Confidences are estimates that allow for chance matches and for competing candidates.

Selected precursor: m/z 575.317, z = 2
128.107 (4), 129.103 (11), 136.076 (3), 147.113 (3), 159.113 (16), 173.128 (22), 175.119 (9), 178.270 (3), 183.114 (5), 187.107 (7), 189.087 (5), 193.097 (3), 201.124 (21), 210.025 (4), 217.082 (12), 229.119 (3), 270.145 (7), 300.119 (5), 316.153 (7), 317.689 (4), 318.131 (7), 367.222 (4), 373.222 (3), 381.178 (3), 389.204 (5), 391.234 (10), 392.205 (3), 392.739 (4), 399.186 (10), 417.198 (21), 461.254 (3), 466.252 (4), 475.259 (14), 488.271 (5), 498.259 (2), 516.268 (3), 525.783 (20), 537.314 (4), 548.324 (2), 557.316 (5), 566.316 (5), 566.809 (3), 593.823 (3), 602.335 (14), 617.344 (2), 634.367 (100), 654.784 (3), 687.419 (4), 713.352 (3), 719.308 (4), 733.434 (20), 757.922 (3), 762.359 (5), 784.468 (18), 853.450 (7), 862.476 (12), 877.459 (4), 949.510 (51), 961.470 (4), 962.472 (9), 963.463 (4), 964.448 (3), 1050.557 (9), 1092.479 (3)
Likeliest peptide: VTSEVPFSKR (confidence 99%)
Elemental formula: C51H84N14O16; Monoisotopic mass: 1148.6190 Da; Matched intensity: 70%; Backbone bonds with an ion: 7 of 9; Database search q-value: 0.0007; Protein: Large ribosomal subunit protein eL22 (Rpl22, P67984); Residues: 72-81; Protein's organism: Mus musculus; Measured neutral mass: 1148.619 Da; Peptide ends: one end was not made by the enzyme
Fragment annotation:
173.128  a2
175.119  y1
183.114  b2-18
189.087  int(TS)
201.124  b2
217.082  int(SE)
229.119  int(EV)
270.145  b3-18
300.119  int(TSE-18)
316.153  int(SEV)
317.689  y5^2
318.131  int(TSE)
367.222  y6^2
373.222  y3-17
389.204  a4
399.186  b4-18
417.198  b4
466.252  y8-18^2
475.259  y8^2
488.271  a5
498.259  b5-18
516.268  b5
525.783  y9^2
537.314  y4
566.316  parent-18^2
566.809  parent-17^2
617.344  y5-17
634.367  y5
733.434  y6
862.476  y7
949.510  y8
1050.557  y9

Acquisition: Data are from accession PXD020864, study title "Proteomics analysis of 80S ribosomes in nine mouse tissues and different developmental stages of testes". The sample was taken from Mus musculus. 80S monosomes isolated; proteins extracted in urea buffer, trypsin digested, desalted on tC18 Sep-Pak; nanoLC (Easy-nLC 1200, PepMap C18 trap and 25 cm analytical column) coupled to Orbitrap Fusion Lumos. Recorded for this sample: material: kidney; time: adult; extract: 80S ribosome (monosome) proteins. Digestion protease: trypsin. Setup: Orbitrap Fusion Lumos, HCD.